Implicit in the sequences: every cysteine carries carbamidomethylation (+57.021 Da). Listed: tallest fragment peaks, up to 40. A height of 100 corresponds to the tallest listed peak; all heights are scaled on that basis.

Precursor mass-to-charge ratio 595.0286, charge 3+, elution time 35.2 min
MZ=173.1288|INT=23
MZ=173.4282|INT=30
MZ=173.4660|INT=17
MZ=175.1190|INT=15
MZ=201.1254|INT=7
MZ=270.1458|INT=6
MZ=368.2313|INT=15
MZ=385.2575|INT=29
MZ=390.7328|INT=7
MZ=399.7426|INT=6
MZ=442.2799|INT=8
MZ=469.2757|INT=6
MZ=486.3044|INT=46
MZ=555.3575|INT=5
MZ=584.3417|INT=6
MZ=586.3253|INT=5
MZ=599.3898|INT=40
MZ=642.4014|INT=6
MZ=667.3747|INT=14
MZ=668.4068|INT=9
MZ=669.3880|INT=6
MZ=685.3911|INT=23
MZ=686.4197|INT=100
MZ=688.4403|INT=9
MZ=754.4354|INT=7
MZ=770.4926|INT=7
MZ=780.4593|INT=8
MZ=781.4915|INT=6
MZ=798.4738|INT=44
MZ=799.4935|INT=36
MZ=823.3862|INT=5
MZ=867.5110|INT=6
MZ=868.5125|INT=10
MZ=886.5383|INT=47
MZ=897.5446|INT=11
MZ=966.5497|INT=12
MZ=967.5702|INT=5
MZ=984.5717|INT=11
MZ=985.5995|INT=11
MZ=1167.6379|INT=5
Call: VGDKIATLVSLSLTPLR
Certainty: very strong
Modified residues: none
Chemical formula: C80H143N21O24
Intensity explained: 79%
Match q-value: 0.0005
Stretches of unproven order: V1-A6, P15-L16
Labelled peaks: 175.1190: y(1) | 385.2575: y(3) | 486.3044: y(4) | 599.3898: y(5) | 686.4197: y(6) | 799.4935: y(7) | 886.5383: y(8) | 985.5995: y(9) | 584.3417: b(6) | 685.3911: b(7) | 798.4738: b(8) | 399.7426: b(8)++ | 897.5446: b(9) | 984.5717: b(10) | 368.2313: y(3)-NH3 | 469.2757: y(4)-NH3 | 668.4068: y(6)-H2O | 669.3880: y(6)-NH3 | 781.4915: y(7)-H2O | 667.3747: b(7)-H2O | 780.4593: b(8)-H2O | 390.7328: b(8)-H2O++ | 173.1288: int. SL-CO | 201.1254: int. SL

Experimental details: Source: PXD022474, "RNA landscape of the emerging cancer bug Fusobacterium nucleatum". Source organism: Fusobacterium nucleatum subsp. nucleatum ATCC 23726. Conditions of this sample: strain: ATCC 23726. Proteins were subjected to digestion with trypsin. The instrument was Orbitrap Fusion, and the fragmentation method was HCD.